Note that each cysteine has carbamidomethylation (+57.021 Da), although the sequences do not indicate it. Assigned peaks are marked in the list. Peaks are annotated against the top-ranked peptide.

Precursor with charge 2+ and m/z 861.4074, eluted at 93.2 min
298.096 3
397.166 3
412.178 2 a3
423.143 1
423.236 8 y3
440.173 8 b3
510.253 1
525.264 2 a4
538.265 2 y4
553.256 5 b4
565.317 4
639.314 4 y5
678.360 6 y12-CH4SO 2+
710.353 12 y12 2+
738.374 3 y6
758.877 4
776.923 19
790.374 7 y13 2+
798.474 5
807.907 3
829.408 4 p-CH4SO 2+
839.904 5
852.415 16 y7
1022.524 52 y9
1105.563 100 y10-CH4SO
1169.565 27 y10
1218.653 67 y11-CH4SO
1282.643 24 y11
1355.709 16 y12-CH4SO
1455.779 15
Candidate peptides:
* [Carbamyl]-VCHLM[Oxidation]GINVTDFTR (high, 85%)
* something else (very low, 15%)
Modified residues: carbamylation on the N-terminus and oxidation on M5
Calculated monoisotopic mass: 1720.8025 Da
Mass error: -1.3 ppm
Protein: Myosin-11 (MYH11, P35749)
Precursor neutral mass: 1720.800 Da
Order not shown by the fragments: G6-I7, F12-R14

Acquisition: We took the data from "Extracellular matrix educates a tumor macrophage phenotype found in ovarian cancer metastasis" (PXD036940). This sample is of Homo sapiens origin. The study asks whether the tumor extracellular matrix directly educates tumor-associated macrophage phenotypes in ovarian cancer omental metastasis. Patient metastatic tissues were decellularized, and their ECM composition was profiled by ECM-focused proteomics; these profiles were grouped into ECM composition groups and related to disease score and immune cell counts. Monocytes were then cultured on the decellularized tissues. Experimental condition: clinical group: ovarian cancer metastasis; extract: ECM enrichment, urea solubilization, trypsin digest. Cleaved with trypsin. Acquisition was done on Q Exactive.